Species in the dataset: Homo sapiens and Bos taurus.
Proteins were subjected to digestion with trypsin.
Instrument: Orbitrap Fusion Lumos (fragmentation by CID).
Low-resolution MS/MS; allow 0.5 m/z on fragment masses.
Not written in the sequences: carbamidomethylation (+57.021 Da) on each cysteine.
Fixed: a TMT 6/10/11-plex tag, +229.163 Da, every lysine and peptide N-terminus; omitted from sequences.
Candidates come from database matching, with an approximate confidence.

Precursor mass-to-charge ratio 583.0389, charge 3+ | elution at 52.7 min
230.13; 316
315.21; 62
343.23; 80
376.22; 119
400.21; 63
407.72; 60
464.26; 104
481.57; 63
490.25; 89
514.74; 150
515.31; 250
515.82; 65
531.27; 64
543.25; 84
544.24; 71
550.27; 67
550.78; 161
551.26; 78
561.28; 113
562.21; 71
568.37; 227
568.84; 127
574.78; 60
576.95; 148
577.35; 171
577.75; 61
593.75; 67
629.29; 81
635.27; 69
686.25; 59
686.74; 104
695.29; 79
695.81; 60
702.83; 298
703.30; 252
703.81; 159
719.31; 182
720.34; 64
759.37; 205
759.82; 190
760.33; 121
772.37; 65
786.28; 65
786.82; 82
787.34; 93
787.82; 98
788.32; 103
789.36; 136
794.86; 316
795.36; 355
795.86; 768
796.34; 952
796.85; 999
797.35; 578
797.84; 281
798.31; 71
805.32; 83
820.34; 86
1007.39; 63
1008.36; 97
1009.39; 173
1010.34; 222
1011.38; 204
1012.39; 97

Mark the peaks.
a(1) = 315.21; b(1) = 343.23; y(1) = 376.22; b(2) = 400.21; b(4)²⁺ = 407.72; b(5)²⁺ = 464.26; y(2) = 490.25; b(6)²⁺ = 515.31; b(7)²⁺ or y(3)-H2O = 543.25; y(3) = 561.28; precursor-H2O³⁺ = 577.35; b(8)²⁺ = 593.75; b(9)²⁺ = 629.29; b(10)²⁺ = 686.74; y(10)²⁺ = 702.83; y(5) = 719.31; y(5) 13C = 720.34; y(6) = 820.34

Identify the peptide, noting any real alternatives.
#1 LGGKLTGTANK (99%)

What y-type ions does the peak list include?
y1, y2, y3, y5, y6 and y10.

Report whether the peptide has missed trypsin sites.
Total missed: 1 (after K4).

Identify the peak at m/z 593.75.
The ion at m/z 593.75 is b(8)²⁺, corresponding to the first 8 residues (LGGKLTGT), charge 2+.